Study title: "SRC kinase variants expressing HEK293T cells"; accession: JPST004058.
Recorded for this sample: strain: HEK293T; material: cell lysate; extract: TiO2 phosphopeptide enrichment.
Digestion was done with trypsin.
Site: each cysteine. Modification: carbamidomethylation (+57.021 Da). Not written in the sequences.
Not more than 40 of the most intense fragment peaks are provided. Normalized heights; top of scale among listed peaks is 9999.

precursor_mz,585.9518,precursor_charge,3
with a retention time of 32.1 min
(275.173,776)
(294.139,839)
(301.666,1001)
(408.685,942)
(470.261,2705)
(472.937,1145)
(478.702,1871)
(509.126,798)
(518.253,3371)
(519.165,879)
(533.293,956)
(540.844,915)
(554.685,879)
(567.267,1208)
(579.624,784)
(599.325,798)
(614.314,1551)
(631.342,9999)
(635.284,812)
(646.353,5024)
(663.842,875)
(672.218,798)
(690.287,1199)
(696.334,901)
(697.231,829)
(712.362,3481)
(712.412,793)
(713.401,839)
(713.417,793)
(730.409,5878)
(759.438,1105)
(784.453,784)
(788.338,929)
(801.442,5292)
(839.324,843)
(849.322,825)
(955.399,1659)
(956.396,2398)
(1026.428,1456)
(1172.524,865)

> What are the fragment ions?
275.17 -> y2, 518.25 -> y4, 631.34 -> y5, 730.41 -> y6, 801.44 -> y7, 1172.52 -> y9, 470.26 -> b4, 712.36 -> b6, 955.40 -> b7, 1026.43 -> b8, 614.31 -> y5-NH3, 712.41 -> y6-H2O, 635.28 -> y10-NH3²⁺, 567.27 -> b5-NH3

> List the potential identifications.
LQLDNQY(+79.97)AVLENQK
Certainty: 99%

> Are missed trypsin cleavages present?
None present.

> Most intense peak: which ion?
Peak at m/z 631.342, assigned y5: the last 5 residues (LENQK), charge 1+.

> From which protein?
Protein CDV3 homolog (CDV3, Q9UKY7), residues 238 to 251.